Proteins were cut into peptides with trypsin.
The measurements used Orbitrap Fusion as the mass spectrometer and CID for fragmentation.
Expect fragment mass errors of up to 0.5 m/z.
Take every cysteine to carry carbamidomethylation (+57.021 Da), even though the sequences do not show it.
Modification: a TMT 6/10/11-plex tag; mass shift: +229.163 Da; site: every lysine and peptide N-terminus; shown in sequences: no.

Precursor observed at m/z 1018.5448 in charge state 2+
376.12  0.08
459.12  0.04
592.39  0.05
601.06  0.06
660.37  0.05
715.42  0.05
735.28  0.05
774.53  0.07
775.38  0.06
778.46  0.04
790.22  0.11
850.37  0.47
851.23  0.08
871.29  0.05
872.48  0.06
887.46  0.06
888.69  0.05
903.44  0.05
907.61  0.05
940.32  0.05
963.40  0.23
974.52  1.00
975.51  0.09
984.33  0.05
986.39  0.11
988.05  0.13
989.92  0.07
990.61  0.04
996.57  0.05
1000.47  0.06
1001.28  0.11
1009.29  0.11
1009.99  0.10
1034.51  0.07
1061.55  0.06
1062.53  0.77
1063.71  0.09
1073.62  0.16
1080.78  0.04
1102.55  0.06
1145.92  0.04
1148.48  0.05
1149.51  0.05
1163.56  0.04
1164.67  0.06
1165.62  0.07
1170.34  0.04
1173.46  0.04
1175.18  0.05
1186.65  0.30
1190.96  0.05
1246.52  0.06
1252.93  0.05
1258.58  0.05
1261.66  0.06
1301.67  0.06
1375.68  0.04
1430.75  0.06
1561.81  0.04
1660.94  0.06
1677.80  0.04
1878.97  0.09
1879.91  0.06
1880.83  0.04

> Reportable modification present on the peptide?
None.

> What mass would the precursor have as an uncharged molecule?
The value is 2035.075 Da, the product of (m/z − 1.00728) and 2.

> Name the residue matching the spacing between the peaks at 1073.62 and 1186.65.
With a residue mass of 113.08, leucine or isoleucine (L/I) matches the gap of 113.03.

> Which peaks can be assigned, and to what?
376.12 -> y1; 459.12 -> b2; 592.39 -> y3; 735.28 -> b4; 790.22 -> y5; 850.37 -> b5; 851.23 -> b5 iso1; 963.40 -> b6; 974.52 -> y7; 975.51 -> y7 iso1; 1009.29 -> precursor-H2O^2; 1034.51 -> a7; 1062.53 -> b7; 1063.71 -> b7 iso1; 1073.62 -> y8; 1186.65 -> y9; 1246.52 -> b9; 1301.67 -> y10; 1430.75 -> y11; 1660.94 -> b13

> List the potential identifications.
TQFEDLVPSPTSEK
Estimated probability: 90%

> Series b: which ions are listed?
b2, b4, b5, b6, b7, b9 and b13.

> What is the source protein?
Dystrobrevin alpha (DTNA, Q9Y4J8), residues 654 to 667.